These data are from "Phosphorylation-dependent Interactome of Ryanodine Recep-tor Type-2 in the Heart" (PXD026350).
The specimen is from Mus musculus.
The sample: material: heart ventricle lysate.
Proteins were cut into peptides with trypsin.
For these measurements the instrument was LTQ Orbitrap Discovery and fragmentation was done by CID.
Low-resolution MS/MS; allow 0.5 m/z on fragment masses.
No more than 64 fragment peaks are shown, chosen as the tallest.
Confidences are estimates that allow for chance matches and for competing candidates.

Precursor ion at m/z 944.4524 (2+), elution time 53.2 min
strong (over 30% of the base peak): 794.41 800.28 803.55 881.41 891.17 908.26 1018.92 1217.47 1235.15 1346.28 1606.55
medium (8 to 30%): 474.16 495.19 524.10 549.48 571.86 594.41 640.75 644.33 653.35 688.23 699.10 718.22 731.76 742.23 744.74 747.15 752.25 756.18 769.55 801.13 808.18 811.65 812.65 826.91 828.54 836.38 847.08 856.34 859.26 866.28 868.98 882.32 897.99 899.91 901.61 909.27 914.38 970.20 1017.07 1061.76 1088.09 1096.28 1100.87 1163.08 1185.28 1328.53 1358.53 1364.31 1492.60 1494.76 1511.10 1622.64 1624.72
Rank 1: [+57.0215]-ELTEEKETAFEFLSSA (likely, 65%); E[+57.0215]LTEEKETAFEFLSSA (long shot, 5%); something unlisted (long shot, 30%)
Observed mass: 1886.890 Da
Fragment annotation for the first candidate: {"y7": 800.28, "b10-H2O": 1217.47, "b13-H2O": 1606.55, "y6": 653.35, "y5": 524.10, "y7 13C": 801.13, "y12": 1358.53, "b13": 1624.72}